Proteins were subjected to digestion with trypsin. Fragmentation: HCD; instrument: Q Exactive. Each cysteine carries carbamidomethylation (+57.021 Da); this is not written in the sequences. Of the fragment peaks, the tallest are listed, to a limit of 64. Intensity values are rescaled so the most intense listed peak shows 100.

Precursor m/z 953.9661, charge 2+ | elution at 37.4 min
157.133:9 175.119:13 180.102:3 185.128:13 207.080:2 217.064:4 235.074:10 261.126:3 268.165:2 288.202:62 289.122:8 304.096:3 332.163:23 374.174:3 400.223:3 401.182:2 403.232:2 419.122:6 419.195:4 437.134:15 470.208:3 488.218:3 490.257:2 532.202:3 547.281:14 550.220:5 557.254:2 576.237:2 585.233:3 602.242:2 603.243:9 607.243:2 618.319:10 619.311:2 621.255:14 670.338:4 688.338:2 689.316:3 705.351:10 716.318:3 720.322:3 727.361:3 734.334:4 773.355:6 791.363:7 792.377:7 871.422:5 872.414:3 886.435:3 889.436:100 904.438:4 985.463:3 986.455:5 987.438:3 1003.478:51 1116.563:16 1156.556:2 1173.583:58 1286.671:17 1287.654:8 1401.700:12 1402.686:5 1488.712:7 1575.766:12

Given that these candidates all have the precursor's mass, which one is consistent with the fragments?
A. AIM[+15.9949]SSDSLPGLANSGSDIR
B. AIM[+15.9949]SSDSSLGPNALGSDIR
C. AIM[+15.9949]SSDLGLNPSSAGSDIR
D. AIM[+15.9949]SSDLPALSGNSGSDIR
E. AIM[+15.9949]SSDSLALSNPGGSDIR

C. Matches (b and y ions) = 13 for A, 13 for B, 23 for C, 15 for D and 13 for E.

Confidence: 99%
Peak annotations: 157.133 is a2, 175.119 is y1, 185.128 is b2, 207.080 is int. M[+15.9949]S-28, 217.064 is int. M[+15.9949]S-18, 235.074 is int. M[+15.9949]S, 261.126 is int. IM[+15.9949], 268.165 is b3-64, 288.202 is y2, 332.163 is b3, 401.182 is b4-18, 403.232 is y3, 419.195 is b4, 437.134 is int. M[+15.9949]SSD, 488.218 is b5-18, 490.257 is y4, 547.281 is y5, 557.254 is b6-64, 603.243 is b6-18, 618.319 is y6, 621.255 is b6, 670.338 is b7-64, 705.351 is y7, 716.318 is b7-18, 727.361 is b8-64, 734.334 is b7, 773.355 is b8-18, 791.363 is b8, 792.377 is y8, 871.422 is y9-18, 872.414 is y9-17, 886.435 is b9-18, 889.436 is y9, 904.438 is b9, 985.463 is y10-18, 986.455 is y10-17, 1003.478 is y10, 1116.563 is y11, 1156.556 is y12-17, 1173.583 is y12, 1286.671 is y13, 1401.700 is y14, 1488.712 is y15, 1575.766 is y16